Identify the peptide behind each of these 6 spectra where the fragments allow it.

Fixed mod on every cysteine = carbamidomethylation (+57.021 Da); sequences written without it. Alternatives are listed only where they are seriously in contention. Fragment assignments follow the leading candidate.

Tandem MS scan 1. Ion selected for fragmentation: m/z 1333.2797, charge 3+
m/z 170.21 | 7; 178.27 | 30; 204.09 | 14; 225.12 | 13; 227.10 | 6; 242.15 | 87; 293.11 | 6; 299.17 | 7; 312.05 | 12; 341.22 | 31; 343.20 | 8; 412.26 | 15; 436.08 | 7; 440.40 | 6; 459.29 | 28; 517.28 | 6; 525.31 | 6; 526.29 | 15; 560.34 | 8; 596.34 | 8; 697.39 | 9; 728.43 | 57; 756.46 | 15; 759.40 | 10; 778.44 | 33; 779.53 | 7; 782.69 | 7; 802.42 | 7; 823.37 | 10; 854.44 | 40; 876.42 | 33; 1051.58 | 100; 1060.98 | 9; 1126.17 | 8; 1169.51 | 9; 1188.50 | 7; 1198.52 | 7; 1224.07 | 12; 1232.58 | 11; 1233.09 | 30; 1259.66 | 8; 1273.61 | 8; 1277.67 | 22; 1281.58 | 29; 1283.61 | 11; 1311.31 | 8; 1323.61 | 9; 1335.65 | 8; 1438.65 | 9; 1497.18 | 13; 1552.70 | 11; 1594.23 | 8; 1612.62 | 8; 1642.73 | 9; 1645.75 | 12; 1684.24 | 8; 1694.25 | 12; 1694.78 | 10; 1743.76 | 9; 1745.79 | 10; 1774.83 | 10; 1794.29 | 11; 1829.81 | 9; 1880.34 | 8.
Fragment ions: nothing assigned
Top candidate: unknown

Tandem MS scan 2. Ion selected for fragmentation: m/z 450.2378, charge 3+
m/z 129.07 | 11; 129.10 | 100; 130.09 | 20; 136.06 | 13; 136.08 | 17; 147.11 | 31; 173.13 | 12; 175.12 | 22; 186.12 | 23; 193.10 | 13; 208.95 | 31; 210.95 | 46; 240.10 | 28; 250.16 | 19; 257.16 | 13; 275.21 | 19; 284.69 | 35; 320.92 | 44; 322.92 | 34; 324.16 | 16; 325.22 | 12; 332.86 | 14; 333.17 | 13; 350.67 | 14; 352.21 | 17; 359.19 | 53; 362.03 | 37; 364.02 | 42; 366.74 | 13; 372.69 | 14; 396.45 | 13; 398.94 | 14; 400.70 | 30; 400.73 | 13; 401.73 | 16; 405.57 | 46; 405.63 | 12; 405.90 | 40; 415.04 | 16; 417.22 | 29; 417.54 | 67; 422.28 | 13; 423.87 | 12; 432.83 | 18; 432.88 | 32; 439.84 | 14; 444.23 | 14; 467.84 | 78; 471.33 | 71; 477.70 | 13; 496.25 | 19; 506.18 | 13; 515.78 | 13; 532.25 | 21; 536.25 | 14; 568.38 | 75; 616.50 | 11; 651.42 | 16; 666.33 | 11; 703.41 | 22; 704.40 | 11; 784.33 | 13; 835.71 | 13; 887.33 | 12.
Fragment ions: nothing assigned
Top candidate: no confident match

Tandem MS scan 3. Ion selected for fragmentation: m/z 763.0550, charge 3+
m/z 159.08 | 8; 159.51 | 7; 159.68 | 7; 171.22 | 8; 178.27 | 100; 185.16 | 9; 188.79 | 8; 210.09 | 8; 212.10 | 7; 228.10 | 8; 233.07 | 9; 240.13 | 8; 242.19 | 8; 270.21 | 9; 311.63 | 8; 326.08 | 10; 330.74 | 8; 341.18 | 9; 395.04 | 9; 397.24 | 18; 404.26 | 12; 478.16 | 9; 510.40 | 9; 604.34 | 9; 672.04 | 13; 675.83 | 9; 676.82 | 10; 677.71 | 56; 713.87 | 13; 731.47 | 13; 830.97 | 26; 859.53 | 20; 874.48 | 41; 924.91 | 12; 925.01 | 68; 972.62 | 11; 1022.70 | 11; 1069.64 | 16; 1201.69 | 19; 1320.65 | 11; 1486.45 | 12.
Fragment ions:
  159.08 b2
  228.10 b3-98
  326.08 b3
  341.18 b4-98
  404.26 y3
  731.47 y6
  830.97 y15^2
  859.53 y7
  874.48 y16^2
  925.01 y17^2
  972.62 y8
  1069.64 y9-18
  1201.69 y10
Top candidate: ASS(+79.97)ITSGTSTINDLQTLITKR
Posterior probability: 75%
Competing matches: AS(+79.97)SITSGTSTINDLQTLITKR (prob. 25%)
The site of the modification is ambiguous.

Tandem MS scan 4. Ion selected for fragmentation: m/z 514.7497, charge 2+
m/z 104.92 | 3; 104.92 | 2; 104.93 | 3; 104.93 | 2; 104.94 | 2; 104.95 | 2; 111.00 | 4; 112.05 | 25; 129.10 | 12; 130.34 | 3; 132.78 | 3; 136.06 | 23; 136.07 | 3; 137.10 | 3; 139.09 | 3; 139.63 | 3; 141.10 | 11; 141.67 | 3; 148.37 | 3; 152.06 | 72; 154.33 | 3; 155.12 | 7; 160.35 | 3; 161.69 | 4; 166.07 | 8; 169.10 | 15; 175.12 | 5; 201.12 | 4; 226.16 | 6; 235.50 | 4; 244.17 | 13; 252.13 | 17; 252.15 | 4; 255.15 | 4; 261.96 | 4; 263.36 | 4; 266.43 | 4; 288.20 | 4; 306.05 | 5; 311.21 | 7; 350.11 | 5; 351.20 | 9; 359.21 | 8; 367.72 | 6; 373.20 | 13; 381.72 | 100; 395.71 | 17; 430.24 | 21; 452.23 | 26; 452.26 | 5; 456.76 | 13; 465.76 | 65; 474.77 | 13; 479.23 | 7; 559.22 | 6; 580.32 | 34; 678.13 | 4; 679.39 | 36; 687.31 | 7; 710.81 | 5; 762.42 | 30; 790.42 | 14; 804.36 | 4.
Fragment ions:
  141.10 a2
  169.10 b2
  175.12 y1
  252.13 b3-98
  350.11 b3
  351.20 b4-98
  381.72 y6-98^2
  430.24 y7-98^2
  452.23 y3
  465.76 precursor-98^2
  479.23 y7^2
  580.32 y4
  679.39 y5
  762.42 y6-98
Top candidate: APT(+79.97)VKYNR
Posterior probability: 99%
Molecular formula: C42H70N13O15P
Bonds covered: 6 of 7
Residues the ladder does not order: Y6-N7

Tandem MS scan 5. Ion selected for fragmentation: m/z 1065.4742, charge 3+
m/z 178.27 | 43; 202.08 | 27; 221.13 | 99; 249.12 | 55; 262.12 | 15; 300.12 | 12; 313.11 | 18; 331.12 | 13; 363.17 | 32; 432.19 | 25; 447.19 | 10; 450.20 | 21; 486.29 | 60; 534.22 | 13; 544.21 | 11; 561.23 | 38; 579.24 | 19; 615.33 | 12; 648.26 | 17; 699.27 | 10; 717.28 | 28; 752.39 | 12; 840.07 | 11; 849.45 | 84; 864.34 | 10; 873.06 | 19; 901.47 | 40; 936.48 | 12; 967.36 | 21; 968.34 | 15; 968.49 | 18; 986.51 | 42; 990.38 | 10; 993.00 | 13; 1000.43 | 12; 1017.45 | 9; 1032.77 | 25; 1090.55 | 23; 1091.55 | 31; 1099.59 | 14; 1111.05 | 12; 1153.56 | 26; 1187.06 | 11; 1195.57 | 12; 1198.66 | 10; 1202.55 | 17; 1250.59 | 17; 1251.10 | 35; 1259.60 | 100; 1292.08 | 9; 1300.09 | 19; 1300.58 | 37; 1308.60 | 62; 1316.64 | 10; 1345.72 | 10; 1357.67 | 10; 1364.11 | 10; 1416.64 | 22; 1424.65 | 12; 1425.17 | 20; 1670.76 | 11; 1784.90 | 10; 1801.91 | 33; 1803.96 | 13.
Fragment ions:
  202.08 int(NS)
  221.13 a2
  249.12 b2
  262.12 int(FN)
  300.12 int(PDS)
  313.11 int(NSE-18)
  331.12 int(NSE)
  363.17 b3
  432.19 b4-18
  450.20 b4
  486.29 y4
  534.22 int(PDSSF)
  561.23 b5-18
  579.24 b5
  615.33 y5
  648.26 int(PDSSFN)
  752.39 y6
  849.45 y7
  901.47 y16^2
  968.49 y8-18
  986.51 y8
  993.00 y18-98^2
  1099.59 y9
  1153.56 y21-98^2
  1198.66 y10
  1202.55 y21^2
  1259.60 y23-98^2
  1300.09 y23-17^2
  1300.58 y23-17^2 iso1
  1308.60 y23^2
  1345.72 y11
  1364.11 y24-18^2
  1416.64 y25^2
  1424.65 y26-98^2
  1425.17 y26-98^2 iso1
  1784.90 y16-17
  1801.91 y16
Top candidate: TFNSEPDSSFNS(+79.97)PGSSQFVIHPHEPLEK
Posterior probability: 90%
Molecular formula: C138H201N36O50P
Bonds covered: 14 of 27
Residues the ladder does not order: T1-F2, P6-D7, S8-S12, P13-Q17, P25-K28

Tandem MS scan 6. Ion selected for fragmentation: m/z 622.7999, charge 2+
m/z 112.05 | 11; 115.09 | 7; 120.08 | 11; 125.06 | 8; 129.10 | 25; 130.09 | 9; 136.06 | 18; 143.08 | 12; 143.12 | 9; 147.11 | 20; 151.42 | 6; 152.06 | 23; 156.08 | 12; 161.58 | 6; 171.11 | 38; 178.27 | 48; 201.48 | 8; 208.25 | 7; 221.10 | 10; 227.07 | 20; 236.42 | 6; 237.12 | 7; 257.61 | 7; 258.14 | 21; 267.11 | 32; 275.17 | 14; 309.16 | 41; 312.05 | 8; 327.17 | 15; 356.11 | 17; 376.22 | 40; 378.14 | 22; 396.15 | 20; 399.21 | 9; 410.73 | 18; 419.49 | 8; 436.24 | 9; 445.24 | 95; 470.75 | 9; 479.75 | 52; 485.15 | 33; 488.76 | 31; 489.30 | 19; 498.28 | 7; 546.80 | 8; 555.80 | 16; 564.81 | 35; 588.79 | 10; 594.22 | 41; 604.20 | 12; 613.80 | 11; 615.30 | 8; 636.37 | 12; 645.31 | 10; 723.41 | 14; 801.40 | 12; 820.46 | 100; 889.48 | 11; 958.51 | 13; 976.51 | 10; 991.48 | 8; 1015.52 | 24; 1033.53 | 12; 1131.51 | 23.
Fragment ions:
  120.08 imm. F
  129.10 y1-18
  130.09 y1-17
  143.12 a2
  147.11 y1
  171.11 b2
  258.14 b3
  275.17 y2
  327.17 b4-98
  376.22 y3
  410.73 y7^2
  445.24 y8-98^2
  488.76 y9-98^2
  489.30 y4
  613.80 precursor-18^2
  636.37 y5
  723.41 y6
  820.46 y7
  889.48 y8-98
  976.51 y9-98
  1033.53 y10-98
  1131.51 y10
Top candidate: LGSS(+79.97)PSFLTQK
Posterior probability: 90%
Competing matches: LGS(+79.97)SPSFLTQK (prob. 10%)
The site of the modification is ambiguous.
Molecular formula: C52H86N13O20P
Bonds covered: 10 of 10
Residues the ladder does not order: none

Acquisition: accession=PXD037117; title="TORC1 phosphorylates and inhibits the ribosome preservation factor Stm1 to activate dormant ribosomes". Species listed for the study: Saccharomyces cerevisiae and Homo sapiens. Data acquired on Orbitrap Fusion Lumos.